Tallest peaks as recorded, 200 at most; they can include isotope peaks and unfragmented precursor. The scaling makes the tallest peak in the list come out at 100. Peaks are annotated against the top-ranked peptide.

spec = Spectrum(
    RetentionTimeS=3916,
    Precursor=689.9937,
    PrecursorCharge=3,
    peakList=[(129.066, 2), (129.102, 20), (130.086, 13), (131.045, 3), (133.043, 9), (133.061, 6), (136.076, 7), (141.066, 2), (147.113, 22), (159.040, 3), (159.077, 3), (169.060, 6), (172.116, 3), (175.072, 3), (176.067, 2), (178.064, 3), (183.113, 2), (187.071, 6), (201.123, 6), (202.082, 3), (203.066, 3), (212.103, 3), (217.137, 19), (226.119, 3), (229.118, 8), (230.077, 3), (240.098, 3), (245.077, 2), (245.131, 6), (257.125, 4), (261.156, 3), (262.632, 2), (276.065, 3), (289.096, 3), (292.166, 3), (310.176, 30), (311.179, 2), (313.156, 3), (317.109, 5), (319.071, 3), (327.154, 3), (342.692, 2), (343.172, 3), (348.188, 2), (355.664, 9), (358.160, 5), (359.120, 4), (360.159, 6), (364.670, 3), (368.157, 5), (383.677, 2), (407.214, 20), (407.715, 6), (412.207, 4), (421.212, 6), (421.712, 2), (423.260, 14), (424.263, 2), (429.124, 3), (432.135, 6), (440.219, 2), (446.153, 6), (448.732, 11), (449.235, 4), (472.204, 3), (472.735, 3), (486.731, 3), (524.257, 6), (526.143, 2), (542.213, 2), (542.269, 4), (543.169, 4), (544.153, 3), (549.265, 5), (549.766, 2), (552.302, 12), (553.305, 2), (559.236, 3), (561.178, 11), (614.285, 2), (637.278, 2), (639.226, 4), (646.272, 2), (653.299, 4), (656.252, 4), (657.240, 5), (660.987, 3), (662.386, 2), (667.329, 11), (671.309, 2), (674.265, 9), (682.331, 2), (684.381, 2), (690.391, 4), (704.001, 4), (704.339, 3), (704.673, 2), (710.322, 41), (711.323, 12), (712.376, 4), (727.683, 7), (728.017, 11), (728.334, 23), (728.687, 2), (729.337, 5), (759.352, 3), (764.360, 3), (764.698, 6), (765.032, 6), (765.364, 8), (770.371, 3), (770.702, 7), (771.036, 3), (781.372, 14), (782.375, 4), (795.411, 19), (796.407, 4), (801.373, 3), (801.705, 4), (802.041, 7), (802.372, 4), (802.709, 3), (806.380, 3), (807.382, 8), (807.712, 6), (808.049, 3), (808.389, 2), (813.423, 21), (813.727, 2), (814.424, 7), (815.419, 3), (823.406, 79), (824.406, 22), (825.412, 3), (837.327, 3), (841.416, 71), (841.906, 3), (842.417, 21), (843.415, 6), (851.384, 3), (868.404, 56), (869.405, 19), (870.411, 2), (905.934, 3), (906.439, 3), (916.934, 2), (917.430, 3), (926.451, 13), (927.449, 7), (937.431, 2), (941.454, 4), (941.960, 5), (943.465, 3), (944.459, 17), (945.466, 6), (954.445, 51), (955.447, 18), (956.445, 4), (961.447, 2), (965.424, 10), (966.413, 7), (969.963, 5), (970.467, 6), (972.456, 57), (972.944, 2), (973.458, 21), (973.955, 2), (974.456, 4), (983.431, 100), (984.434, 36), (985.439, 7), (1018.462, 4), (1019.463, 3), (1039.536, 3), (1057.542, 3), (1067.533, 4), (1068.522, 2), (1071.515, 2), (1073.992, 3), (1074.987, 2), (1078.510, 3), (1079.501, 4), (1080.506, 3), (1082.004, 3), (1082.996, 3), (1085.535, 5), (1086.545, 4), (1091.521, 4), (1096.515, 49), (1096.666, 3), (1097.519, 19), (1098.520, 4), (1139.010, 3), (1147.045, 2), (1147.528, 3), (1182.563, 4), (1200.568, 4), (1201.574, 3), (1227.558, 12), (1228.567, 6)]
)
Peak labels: 147.11 is y1 +K, 310.18 is y2 +Y, 423.26 is y3 +L, 552.30 is y4 +E, 667.33 is y5 +D, 781.37 is y6 +N, 868.40 is y7 +S, 983.43 is y8 +D, 1096.52 is y9 +L, 1227.56 is y10 +M, 614.29 is y10++, 841.91 is y14++, 905.93 is y15++ +Q, 941.45 is y16++ +A, 969.96 is y17++ +G, 187.07 is b2 +EG, 542.27 is b5 +AQR, 671.31 is b6 +E, 728.33 is b7 +G, 364.67 is b7++, 841.42 is b8 +L, 421.21 is b8++, 972.46 is b9 +M, 486.73 is b9++, 1085.54 is b10 +L, 1200.57 is b11 +D, 129.10 is y1-H2O, 130.09 is y1-NH3, 292.17 is y2-H2O, 851.38 is y7-NH3, 965.42 is y8-H2O, 966.41 is y8-NH3, 1078.51 is y9-H2O, 169.06 is b2-H2O, 240.10 is b3-H2O, 368.16 is b4-H2O, 524.26 is b5-H2O, 262.63 is b5-H2O++, 653.30 is b6-H2O, 327.15 is b6-H2O++, 710.32 is b7-H2O, 355.66 is b7-H2O++, 823.41 is b8-H2O, 412.21 is b8-H2O++, 954.45 is b9-H2O, 1067.53 is b10-H2O, 1068.52 is b10-NH3, 1182.56 is b11-H2O, 159.08 is a2, 813.42 is a8, 944.46 is a9, 1057.54 is a10, 129.07 is int GA, 175.07 is int DS-CO, 201.12 is int LD-CO, 202.08 is int SN, 203.07 is int DS, 217.14 is int LM-CO, 229.12 is int LD, 230.08 is int ND, 245.08 is int DE, 245.13 is int LM, 257.13 is int GAQ, 317.11 is int DSN, 343.17 is int REG, 358.16 is int DEL, 359.12 is int NDE, 360.16 is int MLD, 432.14 is int DSND, 446.15 is int SNDE, 472.20 is int NDEL, 136.08 is imm(Y), 311.18 is y2 iso1, 421.71 is b8++ iso1, 424.26 is y3 iso1, 553.31 is y4 iso1, 711.32 is b7-H2O iso1, 729.34 is b7 iso1, 782.38 is y6 iso1, 814.42 is a8 iso1, 824.41 is b8-H2O iso1, 825.41 is b8-H2O iso2, 842.42 is b8 iso1, 843.42 is b8 iso2, 869.41 is y7 iso1, 870.41 is y7 iso2, 906.44 is y15++ iso1, 941.96 is y16++ iso1, 945.47 is a9 iso1, 955.45 is b9-H2O iso1, 956.45 is b9-H2O iso2, 970.47 is y17++ iso1, 973.46 is b9 iso1, 974.46 is b9 iso2, 984.43 is y8 iso1, 985.44 is y8 iso2, 1086.55 is b10 iso1, 1097.52 is y9 iso1, 1098.52 is y9 iso2, 1201.57 is b11 iso1, 1228.57 is y10 iso1
Likeliest peptide: EGAQREGLMLDSNDELYK (almost certain)
Precursor mass error: +0.7 ppm
Explained intensity: 75%
Organism: Trichoplusia ni
Neutral mass: 2066.959 Da
Order taken from the database: none

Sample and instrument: Sample from Trichoplusia ni. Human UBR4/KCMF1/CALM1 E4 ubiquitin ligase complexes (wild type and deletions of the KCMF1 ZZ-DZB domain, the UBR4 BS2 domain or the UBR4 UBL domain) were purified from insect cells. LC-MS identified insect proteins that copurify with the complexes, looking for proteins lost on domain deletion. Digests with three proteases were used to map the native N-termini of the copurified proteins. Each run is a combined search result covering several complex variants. Conditions of this sample: strain: High Five cells; material: purified recombinant human UBR4/KCMF1/CALM1 complex with copurified insect proteins; extract: HisTrap affinity and size-exclusion purification. The enzyme used for digestion was trypsin. MS instrument: Orbitrap Exploris 480 | fragmentation: HCD.